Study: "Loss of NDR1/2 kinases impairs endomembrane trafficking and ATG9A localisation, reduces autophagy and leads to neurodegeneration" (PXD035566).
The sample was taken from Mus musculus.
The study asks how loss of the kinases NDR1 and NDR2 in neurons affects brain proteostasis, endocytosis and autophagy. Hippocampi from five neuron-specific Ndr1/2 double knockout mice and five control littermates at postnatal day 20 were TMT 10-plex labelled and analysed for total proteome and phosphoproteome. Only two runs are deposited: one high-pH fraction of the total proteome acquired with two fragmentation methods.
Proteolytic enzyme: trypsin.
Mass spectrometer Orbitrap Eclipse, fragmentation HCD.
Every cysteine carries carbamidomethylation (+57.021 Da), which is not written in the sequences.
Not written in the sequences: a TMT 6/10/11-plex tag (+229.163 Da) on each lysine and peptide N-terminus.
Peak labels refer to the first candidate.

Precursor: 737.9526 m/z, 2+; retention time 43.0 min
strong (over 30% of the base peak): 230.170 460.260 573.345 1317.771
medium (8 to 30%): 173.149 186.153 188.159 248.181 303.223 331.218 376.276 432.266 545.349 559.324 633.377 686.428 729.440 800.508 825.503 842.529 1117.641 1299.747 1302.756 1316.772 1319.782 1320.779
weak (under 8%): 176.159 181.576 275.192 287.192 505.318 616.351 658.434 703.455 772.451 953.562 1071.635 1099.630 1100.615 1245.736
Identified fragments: 376.276 -> y(1)+ +K | 505.318 -> y(2)+ +E | 633.377 -> y(3)+ +Q | 331.218 -> b(1)+ +T | 460.260 -> b(2)+ +E | 573.345 -> b(3)+ +L | 686.428 -> b(4)+ +I | 842.529 -> b(5)+ +R | 1099.630 -> b(7)+ +QE | 616.351 -> y(3)-NH3+ | 772.451 -> y(4)-NH3+ | 825.503 -> b(5)-NH3+ | 953.562 -> b(6)-NH3+ | 303.223 -> a(1)+ | 432.266 -> a(2)+ | 545.349 -> a(3)+ | 658.434 -> a(4)+ | 1071.635 -> a(7)+ | 729.440 -> precursor-NH3++ | 230.170 -> cleaved tag
Possible peptides:
1) TELIRQEK (confidence 99%)
Elemental formula: C59[13C]8H117N15[15N]2O19; Error: -1.0 ppm; Share of listed intensity explained: 59%; Bond coverage: 7 of 7; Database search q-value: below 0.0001; Species: Mus musculus; Precursor neutral mass: 1473.891 Da; Residues whose order the peaks leave open: none